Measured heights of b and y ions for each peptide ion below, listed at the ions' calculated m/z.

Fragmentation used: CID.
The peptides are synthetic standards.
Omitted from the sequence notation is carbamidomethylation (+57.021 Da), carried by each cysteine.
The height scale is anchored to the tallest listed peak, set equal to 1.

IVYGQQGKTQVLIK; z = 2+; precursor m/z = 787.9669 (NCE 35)
260.20;0.050 y2
373.28;0.050 y3
376.22;0.025 b3
472.35;0.038 y4
552.30;0.088 b10²⁺
561.30;0.050 b5
600.41;0.238 y5
601.83;0.088 b11²⁺
658.37;0.088 b12²⁺
681.89;1.000 y12²⁺
689.36;0.075 b6
701.46;0.125 y6
714.91;0.025 b13²⁺
731.42;0.112 y13²⁺
746.38;0.038 b7
829.55;0.050 y7
874.48;0.050 b8
886.57;0.238 y8
975.53;0.038 b9
1014.63;0.125 y9
1103.58;0.088 b10
1142.69;0.025 y10
1199.71;0.100 y11
1202.65;0.125 b11
1315.74;0.188 b12
1362.77;0.075 y12
1428.82;0.112 b13

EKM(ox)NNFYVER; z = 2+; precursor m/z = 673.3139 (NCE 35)
304.16;0.444 y2
403.23;0.556 y3
566.29;1.000 y4
608.79;0.444 y9²⁺
713.36;0.667 y5
827.40;0.333 y6
941.45;0.556 y7
1088.48;0.778 y8

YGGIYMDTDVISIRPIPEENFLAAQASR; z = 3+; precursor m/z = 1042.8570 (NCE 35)
391.20;0.084 b4
532.28;0.036 y5
554.26;0.060 b5
603.32;0.048 y6
666.83;0.096 y12²⁺
685.30;0.072 b6
716.40;0.060 y7
771.90;0.024 y14²⁺
792.89;0.048 b14²⁺
800.33;0.072 b7
841.42;0.060 b15²⁺
849.95;0.470 y15²⁺
863.47;0.060 y8
897.96;0.048 b16²⁺
901.38;0.072 b8
906.49;0.193 y16²⁺
946.48;0.048 b17²⁺
950.01;0.289 y17²⁺
977.52;0.060 y9
1006.55;0.398 y18²⁺
1011.01;0.048 b18²⁺
1016.40;0.169 b9
1056.08;0.229 y19²⁺
1075.53;0.024 b19²⁺
1106.56;0.229 y10
1113.60;0.157 y20²⁺
1115.47;0.084 b10
1132.55;0.060 b20²⁺
1164.12;0.229 y21²⁺
1206.08;0.036 b21²⁺
1221.63;0.518 y22²⁺
1228.56;0.120 b11
1235.60;0.036 y11
1262.62;0.036 b22²⁺
1287.16;0.650 y23²⁺
1298.14;0.048 b23²⁺
1315.59;0.072 b12
1332.65;0.108 y12
1333.66;0.096 b24²⁺
1368.69;1.000 y24²⁺
1397.69;0.024 b25²⁺
1425.23;0.036 y25²⁺
1428.67;0.048 b13
1433.21;0.024 b26²⁺
1453.74;0.024 y26²⁺
1476.73;0.012 b27²⁺
1482.25;0.024 y27²⁺
1542.79;0.024 y14
1584.77;0.024 b14
1794.91;0.024 b16

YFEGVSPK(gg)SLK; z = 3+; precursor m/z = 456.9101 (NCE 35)
147.11;0.040 y1
260.20;0.030 y2
311.14;0.310 b2
343.71;1.000 y5²⁺
347.23;0.140 y3
387.23;0.560 y6²⁺
436.76;0.050 y7²⁺
440.18;0.080 b3
465.27;0.050 y8²⁺
497.20;0.060 b4
511.75;0.080 b8²⁺
529.80;0.510 y9²⁺
555.27;0.010 b9²⁺
589.37;0.070 y4
596.27;0.190 b5
603.33;0.260 y10²⁺
683.30;0.060 b6
686.42;0.390 y5
773.45;0.120 y6
929.54;0.010 y8

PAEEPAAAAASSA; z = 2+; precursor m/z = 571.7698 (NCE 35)
264.12;0.062 y3
298.14;0.042 b3
335.16;0.062 y4
406.19;0.709 y5
427.18;0.083 b4
477.23;0.250 y6
548.27;0.062 y7
595.27;0.042 b6
666.31;0.250 b7
716.36;0.083 y9
737.35;1.000 b8
808.38;0.167 b9
845.40;0.042 y10
879.42;0.125 b10
966.45;0.062 b11

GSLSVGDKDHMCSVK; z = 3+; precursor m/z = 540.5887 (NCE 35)
258.14;0.020 b3
345.18;0.030 b4
381.18;0.060 y6²⁺
438.69;0.020 y7²⁺
444.25;0.020 b5
493.24;0.360 y4
498.74;0.040 b10²⁺
501.27;0.010 b6
502.74;0.150 y8²⁺
560.25;0.020 y9²⁺
564.26;0.020 b11²⁺
588.76;0.350 y10²⁺
616.29;0.030 b7
624.28;0.060 y5
638.29;0.450 y11²⁺
681.81;1.000 y12²⁺
687.79;0.020 b13²⁺
737.33;0.050 b14²⁺
738.35;0.280 y13²⁺
761.34;0.030 y6
859.42;0.020 b9
876.37;0.020 y7

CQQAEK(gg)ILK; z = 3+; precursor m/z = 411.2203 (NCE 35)
147.11;0.140 y1
260.20;0.200 y2
289.10;0.040 b2
308.21;0.090 y4²⁺
373.28;1.000 y3
417.16;0.090 b3
430.19;0.100 b6²⁺
472.28;0.140 y7²⁺
486.73;0.070 b7²⁺
488.19;0.150 b4
536.31;0.020 y8²⁺
543.27;0.130 b8²⁺
615.42;0.160 y4
617.23;0.190 b5
744.46;0.020 y5
859.37;0.010 b6
972.46;0.010 b7

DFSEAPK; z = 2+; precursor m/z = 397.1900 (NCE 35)
244.17;0.060 y2
263.10;0.410 b2
315.20;0.050 y3
339.68;0.020 y6²⁺
350.13;0.030 b3
444.25;0.060 y4
531.28;1.000 y5
550.21;0.030 b5

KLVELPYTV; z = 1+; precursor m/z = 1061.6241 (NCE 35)
341.25;0.020 b3
470.30;0.030 b4
479.25;0.170 y4
583.38;1.000 b5
592.33;0.130 y5
680.43;0.050 b6
721.38;0.020 y6
843.50;0.270 b7
933.53;0.020 y8
944.55;0.560 b8

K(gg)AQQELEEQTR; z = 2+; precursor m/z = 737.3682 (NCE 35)
276.17;0.180 y2
314.18;0.410 b2
350.17;0.020 b5²⁺
404.23;0.410 y3
406.72;0.030 b6²⁺
442.24;0.450 b3
516.75;0.040 y8²⁺
533.27;0.930 y4
570.30;0.190 b4
580.78;0.040 y9²⁺
616.30;0.070 y10²⁺
662.31;0.980 y5
699.34;0.370 b5
775.39;0.990 y6
812.43;0.420 b6
904.44;0.680 y7
941.47;0.470 b7
1032.50;0.830 y8
1070.51;0.320 b8
1160.55;1.000 y9
1198.57;0.160 b9
1231.59;0.220 y10
1299.62;0.140 b10

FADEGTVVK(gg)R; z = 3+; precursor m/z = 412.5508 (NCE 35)
175.12;0.110 y1
209.13;0.030 y2²⁺
219.11;0.290 b2
258.67;0.400 y3²⁺
308.20;0.370 y4²⁺
334.14;0.070 b3
358.72;0.050 y5²⁺
387.24;0.300 y6²⁺
417.26;0.240 y2
451.76;0.120 y7²⁺
463.18;0.040 b4
509.27;0.900 y8²⁺
516.33;1.000 y3
520.20;0.030 b5
531.27;0.020 b9²⁺
544.79;0.410 y9²⁺
615.39;0.170 y4
621.25;0.270 b6
716.44;0.010 y5
720.32;0.220 b7
773.46;0.030 y6
819.39;0.020 b8

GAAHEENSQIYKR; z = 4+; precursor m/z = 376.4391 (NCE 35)
129.07;0.030 b2
397.73;0.020 y6²⁺
435.22;0.020 y10³⁺
454.75;0.030 y7²⁺
458.90;1.000 y11³⁺
482.58;0.030 y12³⁺
583.79;0.020 y9²⁺

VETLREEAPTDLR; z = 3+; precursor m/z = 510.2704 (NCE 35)
229.12;0.120 b2
288.20;0.260 y2
301.17;0.340 y5²⁺
330.17;0.020 b3
336.69;0.030 y6²⁺
403.23;0.020 y3
429.22;0.050 b7²⁺
464.74;0.150 b8²⁺
465.73;0.100 y8²⁺
504.28;0.030 y4
543.78;0.020 y9²⁺
600.32;0.060 y10²⁺
601.33;0.290 y5
621.30;0.120 b11²⁺
650.85;1.000 y11²⁺
672.37;0.040 y6
715.37;0.110 y12²⁺
857.44;0.030 b7
928.47;0.130 b8
930.45;0.010 y8

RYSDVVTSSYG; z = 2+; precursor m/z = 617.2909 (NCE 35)
239.10;0.263 y2
326.13;0.211 y3
411.21;0.211 b7²⁺
413.17;0.474 y4
498.24;0.105 b9²⁺
514.21;0.895 y5
522.23;0.316 b4
579.77;0.790 b10²⁺
720.37;1.000 b6
821.42;0.526 b7
908.45;0.316 b8
995.48;0.790 b9